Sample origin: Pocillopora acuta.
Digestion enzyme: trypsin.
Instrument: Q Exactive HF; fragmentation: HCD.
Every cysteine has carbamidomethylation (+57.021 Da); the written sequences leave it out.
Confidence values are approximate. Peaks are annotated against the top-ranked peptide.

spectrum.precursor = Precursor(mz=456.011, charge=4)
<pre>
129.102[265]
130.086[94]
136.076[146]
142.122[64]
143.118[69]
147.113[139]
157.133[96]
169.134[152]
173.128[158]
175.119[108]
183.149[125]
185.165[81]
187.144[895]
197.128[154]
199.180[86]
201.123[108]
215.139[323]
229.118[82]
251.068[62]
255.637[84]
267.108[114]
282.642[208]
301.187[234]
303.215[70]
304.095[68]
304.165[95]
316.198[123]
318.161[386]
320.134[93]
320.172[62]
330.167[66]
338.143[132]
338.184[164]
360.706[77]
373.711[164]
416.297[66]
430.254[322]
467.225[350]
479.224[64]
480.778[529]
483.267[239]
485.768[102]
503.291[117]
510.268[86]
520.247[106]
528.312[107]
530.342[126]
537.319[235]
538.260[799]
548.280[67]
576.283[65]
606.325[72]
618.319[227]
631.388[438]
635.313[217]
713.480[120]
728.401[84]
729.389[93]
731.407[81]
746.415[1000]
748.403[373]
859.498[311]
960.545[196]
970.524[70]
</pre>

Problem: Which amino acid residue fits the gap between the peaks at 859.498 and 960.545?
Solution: That is a gap of 101.047, so it matches threonine (T) (residue mass 101.048).

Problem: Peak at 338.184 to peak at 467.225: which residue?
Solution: That is a gap of 129.041, so it matches glutamate (E) (residue mass 129.043).

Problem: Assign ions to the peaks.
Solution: 129.102 [y1-18] | 130.086 [y1-17] | 147.113 [y1] | 173.128 [a2] | 187.144 [int. LT-28] | 197.128 [int. LT-18] | 201.123 [b2] | 215.139 [int. LT] | 229.118 [int. LD] | 267.108 [int. HE] | 303.215 [y2] | 316.198 [y5^2] | 318.161 [b6^2] | 320.134 [int. HEA-18] | 320.172 [b3-18] | 330.167 [int. TLD] | 338.143 [int. HEA] | 338.184 [b3] | 373.711 [y6^2] | 416.297 [y3] | 430.254 [y7^2] | 467.225 [b4] | 480.778 [y8^2] | 510.268 [a5] | 520.247 [b5-18] | 528.312 [y9-18^2] | 530.342 [y4] | 537.319 [y9^2] | 538.260 [b5] | 631.388 [y5] | 635.313 [b6] | 728.401 [y6-18] | 729.389 [y6-17] | 746.415 [y6] | 748.403 [b7] | 859.498 [y7] | 960.545 [y8]

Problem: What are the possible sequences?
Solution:
1) SIHEAPLLTLDTNLRK | 0.99